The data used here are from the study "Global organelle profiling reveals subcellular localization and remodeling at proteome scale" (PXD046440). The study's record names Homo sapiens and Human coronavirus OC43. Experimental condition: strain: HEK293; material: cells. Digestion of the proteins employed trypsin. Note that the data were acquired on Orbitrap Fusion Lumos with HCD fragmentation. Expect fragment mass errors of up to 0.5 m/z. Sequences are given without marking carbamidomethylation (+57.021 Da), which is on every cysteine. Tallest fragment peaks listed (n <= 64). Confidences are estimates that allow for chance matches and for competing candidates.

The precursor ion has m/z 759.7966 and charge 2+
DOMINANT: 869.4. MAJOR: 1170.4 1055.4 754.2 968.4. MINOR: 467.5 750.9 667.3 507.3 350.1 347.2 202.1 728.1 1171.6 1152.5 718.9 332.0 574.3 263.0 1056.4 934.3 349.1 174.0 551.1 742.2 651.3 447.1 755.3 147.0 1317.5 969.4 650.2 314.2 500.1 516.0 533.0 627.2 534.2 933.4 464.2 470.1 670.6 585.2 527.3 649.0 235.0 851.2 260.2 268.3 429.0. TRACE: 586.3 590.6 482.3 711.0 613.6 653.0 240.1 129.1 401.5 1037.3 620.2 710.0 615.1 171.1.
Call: NSM[+15.9949]DSVDSCCSLK
Confidence: confident
Mods: oxidation on M3; Calculated mass: 1517.5796 Da; Mass error: -0.6 ppm; Share of listed intensity explained: 65%; Cleavages seen: 11 of 12; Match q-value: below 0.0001; From protein: A-kinase anchor protein 1, mitochondrial (AKAP1, Q92667); Location: 576-588; Taxon: Homo sapiens; Order not fixed by the main ion series: N1-S2
Labelled peaks: y7 869.4; y10 1170.4; y9 1055.4; y6 754.2; y8 968.4; parent-H2O 2+ 750.9; y5 667.3; y4 507.3; y3 347.2; b2 202.1; y10 iso1 1171.6; y10-H2O 1152.5; b3-NH3 332.0; y9 iso1 1056.4; b3 349.1; a2 174.0; b5 551.1; b4-NH3 447.1; y6 iso1 755.3; y1 147.0; y11 1317.5; y8 iso1 969.4; b5-NH3 534.2; b4 464.2; y2 260.2; y1-H2O 129.1; y9-H2O 1037.3